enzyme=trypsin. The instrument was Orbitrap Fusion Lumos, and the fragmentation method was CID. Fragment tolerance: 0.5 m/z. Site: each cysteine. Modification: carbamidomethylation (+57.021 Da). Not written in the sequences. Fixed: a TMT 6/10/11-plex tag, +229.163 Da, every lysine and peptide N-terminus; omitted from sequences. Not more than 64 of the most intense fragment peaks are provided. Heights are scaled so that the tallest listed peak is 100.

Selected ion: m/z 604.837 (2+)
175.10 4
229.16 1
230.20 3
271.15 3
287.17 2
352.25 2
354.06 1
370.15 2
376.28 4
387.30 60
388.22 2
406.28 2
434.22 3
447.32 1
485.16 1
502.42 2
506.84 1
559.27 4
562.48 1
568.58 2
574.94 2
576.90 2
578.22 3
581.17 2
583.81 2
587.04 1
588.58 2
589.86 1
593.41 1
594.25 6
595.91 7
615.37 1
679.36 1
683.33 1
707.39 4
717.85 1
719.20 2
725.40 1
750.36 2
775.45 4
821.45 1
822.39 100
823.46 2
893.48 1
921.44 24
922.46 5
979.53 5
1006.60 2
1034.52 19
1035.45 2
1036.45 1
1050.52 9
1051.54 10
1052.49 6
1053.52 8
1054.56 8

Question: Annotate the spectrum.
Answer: 822.39 [b5] | 387.30 [y3] | 921.44 [b6] | 1034.52 [b7] | 595.91 [precursor-H2O 2+] | 594.25 [b3] | 775.45 [y6] | 175.10 [y1] | 707.39 [b4] | 271.15 [y2-NH3] | 434.22 [b2] | 502.42 [y4] | 1035.45 [b7 M+1] | 823.46 [b5 M+1]

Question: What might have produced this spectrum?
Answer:
1. GFCLDVIR, probability 0.99

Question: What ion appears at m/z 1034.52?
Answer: The peak at m/z 1034.52 is b7: the first 7 residues (GFCLDVI), charge 1+.

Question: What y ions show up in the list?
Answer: y1, y3, y4 and y6.

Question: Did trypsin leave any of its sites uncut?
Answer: There are none.